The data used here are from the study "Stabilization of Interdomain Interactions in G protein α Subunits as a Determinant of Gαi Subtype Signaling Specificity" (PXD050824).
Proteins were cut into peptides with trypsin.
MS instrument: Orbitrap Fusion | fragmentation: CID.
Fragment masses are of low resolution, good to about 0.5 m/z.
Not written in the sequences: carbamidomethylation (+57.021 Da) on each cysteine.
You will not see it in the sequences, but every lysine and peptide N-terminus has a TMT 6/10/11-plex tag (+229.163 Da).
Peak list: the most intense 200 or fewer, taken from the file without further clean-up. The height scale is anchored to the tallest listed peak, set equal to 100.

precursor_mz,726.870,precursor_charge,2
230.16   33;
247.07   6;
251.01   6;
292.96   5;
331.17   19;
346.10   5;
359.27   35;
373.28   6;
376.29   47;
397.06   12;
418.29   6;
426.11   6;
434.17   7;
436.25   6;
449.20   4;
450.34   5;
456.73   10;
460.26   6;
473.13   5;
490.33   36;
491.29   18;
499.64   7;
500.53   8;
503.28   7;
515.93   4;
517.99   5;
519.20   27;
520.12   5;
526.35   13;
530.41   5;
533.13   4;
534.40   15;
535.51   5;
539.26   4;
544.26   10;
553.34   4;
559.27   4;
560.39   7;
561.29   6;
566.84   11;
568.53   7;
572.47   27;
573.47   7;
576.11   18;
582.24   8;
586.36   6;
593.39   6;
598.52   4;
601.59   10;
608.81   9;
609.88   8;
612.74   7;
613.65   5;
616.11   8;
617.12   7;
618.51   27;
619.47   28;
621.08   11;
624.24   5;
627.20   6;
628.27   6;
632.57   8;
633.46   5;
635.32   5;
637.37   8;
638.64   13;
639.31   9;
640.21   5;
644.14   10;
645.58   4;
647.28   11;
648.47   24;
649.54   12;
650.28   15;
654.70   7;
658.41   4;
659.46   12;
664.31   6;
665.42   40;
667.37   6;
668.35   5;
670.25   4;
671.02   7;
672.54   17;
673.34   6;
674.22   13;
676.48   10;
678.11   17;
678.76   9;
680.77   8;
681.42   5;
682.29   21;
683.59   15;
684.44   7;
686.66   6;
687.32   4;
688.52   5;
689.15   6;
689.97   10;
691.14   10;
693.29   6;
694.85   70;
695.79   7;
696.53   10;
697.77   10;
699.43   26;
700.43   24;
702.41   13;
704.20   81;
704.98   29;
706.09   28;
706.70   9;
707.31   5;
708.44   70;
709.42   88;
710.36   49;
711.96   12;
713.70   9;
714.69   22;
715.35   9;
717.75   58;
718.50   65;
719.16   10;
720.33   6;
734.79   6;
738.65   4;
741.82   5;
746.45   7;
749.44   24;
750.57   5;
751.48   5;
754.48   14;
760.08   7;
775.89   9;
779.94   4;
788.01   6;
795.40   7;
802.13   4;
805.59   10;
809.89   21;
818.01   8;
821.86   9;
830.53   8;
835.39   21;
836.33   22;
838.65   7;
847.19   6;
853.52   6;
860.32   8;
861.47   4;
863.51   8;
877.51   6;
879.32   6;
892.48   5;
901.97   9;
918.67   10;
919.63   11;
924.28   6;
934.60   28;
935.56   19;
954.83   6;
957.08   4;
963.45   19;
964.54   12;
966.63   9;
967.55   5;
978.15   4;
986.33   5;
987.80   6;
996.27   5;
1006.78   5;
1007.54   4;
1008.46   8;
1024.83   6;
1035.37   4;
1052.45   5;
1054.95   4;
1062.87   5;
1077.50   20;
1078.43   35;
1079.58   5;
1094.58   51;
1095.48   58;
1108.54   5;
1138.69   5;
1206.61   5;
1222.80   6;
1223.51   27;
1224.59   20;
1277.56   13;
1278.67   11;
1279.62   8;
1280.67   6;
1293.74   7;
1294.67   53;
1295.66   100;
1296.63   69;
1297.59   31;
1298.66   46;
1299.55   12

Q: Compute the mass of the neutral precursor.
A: 1451.725 Da, which is the difference m/z − 1.00728 multiplied by 2.

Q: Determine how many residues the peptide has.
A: 8 residues.

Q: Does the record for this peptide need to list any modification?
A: Negative.

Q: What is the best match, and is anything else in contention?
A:
  ECGQMQNK, 0.99

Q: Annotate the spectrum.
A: {"331.17": "a1", "359.27": "b1", "376.29": "y1", "490.33": "y2", "519.20": "b2", "520.12": "b2 isotope", "618.51": "y3", "687.32": "b4-NH3", "717.75": "precursor-H2O++", "749.44": "y4", "750.57": "y4 isotope", "835.39": "b5", "877.51": "y5", "934.60": "y6", "935.56": "y6 isotope", "963.45": "b6", "964.54": "b6 isotope", "1077.50": "b7", "1094.58": "y7"}

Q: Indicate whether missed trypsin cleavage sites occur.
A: Count: 0.

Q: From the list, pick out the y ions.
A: y1, y2, y3, y4, y5, y6 and y7.

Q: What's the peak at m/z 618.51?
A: It is y3 at m/z 618.51: the last 3 residues (QNK), charge 1+.